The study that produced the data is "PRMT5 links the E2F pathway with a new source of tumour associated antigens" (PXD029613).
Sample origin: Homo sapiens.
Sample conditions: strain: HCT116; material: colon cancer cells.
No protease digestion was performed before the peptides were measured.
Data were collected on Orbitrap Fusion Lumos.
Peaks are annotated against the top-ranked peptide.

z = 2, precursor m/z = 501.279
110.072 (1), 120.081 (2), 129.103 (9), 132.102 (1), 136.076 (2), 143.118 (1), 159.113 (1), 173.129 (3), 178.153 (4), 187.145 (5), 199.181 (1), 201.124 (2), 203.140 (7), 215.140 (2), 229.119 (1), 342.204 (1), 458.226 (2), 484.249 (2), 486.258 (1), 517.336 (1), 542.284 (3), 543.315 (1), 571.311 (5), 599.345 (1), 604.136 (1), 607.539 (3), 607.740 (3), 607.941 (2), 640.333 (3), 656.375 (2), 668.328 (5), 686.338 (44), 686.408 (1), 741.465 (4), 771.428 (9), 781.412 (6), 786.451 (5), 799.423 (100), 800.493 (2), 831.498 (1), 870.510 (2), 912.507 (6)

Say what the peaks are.
132.102 (y1); 203.140 (y2); 571.311 (b5); 686.338 (b6); 799.423 (b7); 542.284 (y5-18); 668.328 (b6-18); 781.412 (b7-18); 543.315 (a5); 771.428 (a7); 201.124 (int. DI-28); 229.119 (int. DI)

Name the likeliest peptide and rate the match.
KLEAEDIAL [secure]

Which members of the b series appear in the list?
b5, b6 and b7.

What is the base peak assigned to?
m/z 799.423 corresponds to b7, i.e. the first 7 residues (KLEAEDI), charge 1+.

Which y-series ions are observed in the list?
y1 and y2.

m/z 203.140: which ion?
At m/z 203.140: y2, corresponding to the last 2 residues (AL), charge 1+.